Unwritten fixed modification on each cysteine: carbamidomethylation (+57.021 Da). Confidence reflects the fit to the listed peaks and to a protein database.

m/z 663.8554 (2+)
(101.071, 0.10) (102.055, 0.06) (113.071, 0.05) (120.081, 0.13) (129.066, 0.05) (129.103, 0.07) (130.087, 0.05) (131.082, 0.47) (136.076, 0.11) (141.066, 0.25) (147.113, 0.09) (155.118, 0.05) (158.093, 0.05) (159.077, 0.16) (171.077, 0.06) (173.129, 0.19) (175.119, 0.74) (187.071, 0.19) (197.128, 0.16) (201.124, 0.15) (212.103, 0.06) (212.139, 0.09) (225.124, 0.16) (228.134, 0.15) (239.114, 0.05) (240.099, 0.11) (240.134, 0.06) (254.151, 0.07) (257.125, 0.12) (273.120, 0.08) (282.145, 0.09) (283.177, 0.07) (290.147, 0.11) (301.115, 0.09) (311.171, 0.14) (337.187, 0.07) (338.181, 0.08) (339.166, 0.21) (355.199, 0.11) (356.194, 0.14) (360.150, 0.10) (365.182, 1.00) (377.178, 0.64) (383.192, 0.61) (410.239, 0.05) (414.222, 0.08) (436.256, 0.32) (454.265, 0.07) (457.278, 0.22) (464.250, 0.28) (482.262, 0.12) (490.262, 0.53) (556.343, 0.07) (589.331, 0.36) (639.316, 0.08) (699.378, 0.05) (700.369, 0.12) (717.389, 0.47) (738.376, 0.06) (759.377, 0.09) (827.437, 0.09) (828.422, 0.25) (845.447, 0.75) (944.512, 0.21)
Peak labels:
175.12 y1 +R
290.15 y2 +D
377.18 y3 +S
490.26 y4 +I
589.33 y5 +V
717.39 y6 +Q
845.45 y7 +Q
944.51 y8 +V
225.12 b2 +[Gln->pyro-Glu]-QL
282.15 b3 +G
383.19 b4 +T
482.26 b5 +V
738.38 b7 +QQ
158.09 y1-17
273.12 y2-17
360.15 y3-17
699.38 y6-18
700.37 y6-17
827.44 y7-18
828.42 y7-17
414.22 y7-18(2+)
365.18 b4-18
464.25 b5-18
197.13 a2
254.15 a3
355.20 a4
454.27 a5
131.08 int. GT-28
141.07 int. GT-18
159.08 int. GT
173.13 int. TV-28
201.12 int. TV
228.13 int. VQ
257.13 int. QQ
356.19 int. VQQ
101.07 imm. Q
Call: [Gln->pyro-Glu]-QLGTVQQVISDR, 99%
PTMs: cyclisation to pyroglutamate on the N-terminus
Precursor error: +1.7 ppm
Matched intensity: 77%
Bond coverage: 10 of 11
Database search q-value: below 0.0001
Neutral mass: 1325.696 Da
Order not shown by the fragments: Q1-L2

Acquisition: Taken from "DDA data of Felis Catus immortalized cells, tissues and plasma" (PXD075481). The sample was sourced from Felis catus. Resource study building a PeptideAtlas of the domestic cat proteome from immortalized feline cell lines, several tissues and serum using DDA proteomics. Tissues come from a single healthy cat, acquired as technical replicate runs; the aim is identification coverage, not comparison between groups. Proteins were digested with trypsin. Fragmentation was carried out by HCD, with Q Exactive HF as the instrument.